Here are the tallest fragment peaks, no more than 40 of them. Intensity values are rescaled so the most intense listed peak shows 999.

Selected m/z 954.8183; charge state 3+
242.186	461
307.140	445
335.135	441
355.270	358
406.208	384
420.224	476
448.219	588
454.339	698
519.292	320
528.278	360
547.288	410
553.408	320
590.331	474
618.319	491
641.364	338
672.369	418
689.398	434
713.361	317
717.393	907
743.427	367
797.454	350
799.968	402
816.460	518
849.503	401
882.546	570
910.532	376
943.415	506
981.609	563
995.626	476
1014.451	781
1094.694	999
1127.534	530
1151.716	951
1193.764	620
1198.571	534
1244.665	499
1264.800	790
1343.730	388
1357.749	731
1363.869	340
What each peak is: y5 713.361 | y7 943.415 | y8 1014.451 | y9 1127.534 | y10 1198.571
Leading candidate: SGGDPLLELAVQLEEIALADDYFVER
ID confidence: toss-up
Other contenders: -
Observed mass: 2861.433 Da

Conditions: Recorded for this sample: material: bacterial colonies isolated from retail chicken meat; medium: selective agar, microaerobic, 37 °C; extract: whole-cell lysate, in-gel trypsin digest. The peptides come from proteins digested with trypsin. Which instrument? Orbitrap Exploris 240.